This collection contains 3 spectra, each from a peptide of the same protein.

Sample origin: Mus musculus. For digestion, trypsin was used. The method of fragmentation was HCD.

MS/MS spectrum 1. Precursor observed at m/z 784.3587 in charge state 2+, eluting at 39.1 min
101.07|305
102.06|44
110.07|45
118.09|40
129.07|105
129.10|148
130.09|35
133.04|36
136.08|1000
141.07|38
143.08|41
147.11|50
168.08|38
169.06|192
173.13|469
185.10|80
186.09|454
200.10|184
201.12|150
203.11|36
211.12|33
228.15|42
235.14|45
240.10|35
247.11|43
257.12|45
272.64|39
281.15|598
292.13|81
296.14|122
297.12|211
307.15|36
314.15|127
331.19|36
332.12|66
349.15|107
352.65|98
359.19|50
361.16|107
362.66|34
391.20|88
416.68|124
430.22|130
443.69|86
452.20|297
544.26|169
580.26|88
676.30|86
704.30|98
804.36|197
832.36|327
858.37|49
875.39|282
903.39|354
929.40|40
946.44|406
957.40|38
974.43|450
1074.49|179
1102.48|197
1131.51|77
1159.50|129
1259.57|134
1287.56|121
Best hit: RAMANC(cam)QAAQGQYV (confidence 99%)
Peak annotations:
101.07 → immonium Q
118.09 → y1
133.04 → immonium C(cam)
136.08 → immonium Y
143.08 → internal AA
186.09 → internal AN
200.10 → internal QA
211.12 → b2-NH3
228.15 → b2
257.12 → internal AQG
281.15 → y2
292.13 → internal QY
314.15 → internal QGQ
331.19 → a3
349.15 → internal GQY
359.19 → b3
391.20 → y3-H2O
416.68 → b7++
430.22 → b4
443.69 → b8-NH3++
452.20 → b8++
544.26 → b5
580.26 → b11++
676.30 → a6
704.30 → b6
804.36 → a7
832.36 → b7
875.39 → a8
903.39 → b8
946.44 → a9
957.40 → b9-NH3
974.43 → b9
1074.49 → a10
1102.48 → b10
1131.51 → a11
1159.50 → b11
1259.57 → a12
1287.56 → b12

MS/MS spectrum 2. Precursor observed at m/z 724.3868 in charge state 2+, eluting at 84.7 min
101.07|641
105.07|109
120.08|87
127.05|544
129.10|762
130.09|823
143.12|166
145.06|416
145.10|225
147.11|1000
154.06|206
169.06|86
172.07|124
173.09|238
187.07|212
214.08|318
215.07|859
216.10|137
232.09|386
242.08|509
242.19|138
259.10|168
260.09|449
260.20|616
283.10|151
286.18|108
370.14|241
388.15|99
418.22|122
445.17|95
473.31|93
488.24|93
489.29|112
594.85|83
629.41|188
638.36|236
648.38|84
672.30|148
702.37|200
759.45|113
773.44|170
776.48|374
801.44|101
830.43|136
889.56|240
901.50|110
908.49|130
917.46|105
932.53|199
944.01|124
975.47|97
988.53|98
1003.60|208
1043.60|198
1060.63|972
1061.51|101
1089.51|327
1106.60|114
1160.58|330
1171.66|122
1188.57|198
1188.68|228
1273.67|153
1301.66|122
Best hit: (cam)-DSQGNLFRNVLK (confidence 85%); or none of these (confidence 15%)
Peak annotations:
101.07 → immonium Q
120.08 → immonium F
129.10 → y1-H2O
130.09 → y1-NH3
145.06 → a1
147.11 → y1
172.07 → internal GN
216.10 → internal SQ
232.09 → a2
242.08 → b2-H2O
242.19 → y2-H2O
260.09 → b2
260.20 → y2
370.14 → b3-H2O
388.15 → b3
418.22 → internal FRN
445.17 → b4
473.31 → y4
488.24 → b8++
594.85 → y10++
629.41 → y5
638.36 → y11++
672.30 → b6
759.45 → y6-NH3
776.48 → y6
889.56 → y7
975.47 → b8
1003.60 → y8
1043.60 → y9-NH3
1060.63 → y9
1061.51 → a9
1089.51 → b9
1160.58 → a10
1171.66 → y10-NH3
1188.57 → b10
1188.68 → y10
1273.67 → a11
1301.66 → b11

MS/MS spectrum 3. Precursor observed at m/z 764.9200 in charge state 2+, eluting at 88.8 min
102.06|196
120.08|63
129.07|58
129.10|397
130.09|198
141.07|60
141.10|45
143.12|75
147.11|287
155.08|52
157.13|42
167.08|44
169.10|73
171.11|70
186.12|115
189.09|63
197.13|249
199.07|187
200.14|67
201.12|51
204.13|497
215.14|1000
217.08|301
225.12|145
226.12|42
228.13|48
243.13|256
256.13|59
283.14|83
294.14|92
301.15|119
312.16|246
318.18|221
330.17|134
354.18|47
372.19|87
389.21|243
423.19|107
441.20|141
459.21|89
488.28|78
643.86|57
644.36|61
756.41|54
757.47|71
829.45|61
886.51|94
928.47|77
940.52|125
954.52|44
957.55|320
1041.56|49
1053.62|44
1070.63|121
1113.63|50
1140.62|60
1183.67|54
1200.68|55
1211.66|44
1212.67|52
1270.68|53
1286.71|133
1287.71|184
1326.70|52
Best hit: ELSEIAQ(deam)RIVANGK (confidence 99%)
Peak annotations:
102.06 → a1
129.10 → y1-H2O
130.09 → y1-NH3
143.12 → internal VA-CO
147.11 → y1
171.11 → internal VA
186.12 → y2-H2O
189.09 → internal SE-CO
199.07 → internal SE-H2O
201.12 → internal LS
204.13 → y2
215.14 → a2
217.08 → internal SE
225.12 → b2-H2O
243.13 → b2
301.15 → y3-NH3
312.16 → b3-H2O
318.18 → y3
330.17 → b3
372.19 → y4-NH3
389.21 → y4
441.20 → b4-H2O
459.21 → b4
488.28 → y5
643.86 → y12++
644.36 → y12++ 13C
756.41 → prec-NH3++
757.47 → y7
886.51 → y8
928.47 → b8
940.52 → y9-NH3
957.55 → y9
1041.56 → b9
1070.63 → y10
1140.62 → b10
1183.67 → a11
1211.66 → b11
1212.67 → b11 13C
1286.71 → y12
1287.71 → y12 13C

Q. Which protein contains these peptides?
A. Fructose-bisphosphate aldolase B (Aldob, Q91Y97).

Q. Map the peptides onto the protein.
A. ELSEIAQRIVANGK (15-28), DSQGNLFRNVLK (88-99), RAMANCQAAQGQYV (331-344).

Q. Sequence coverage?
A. Together they cover 40 out of 364 residues (11%).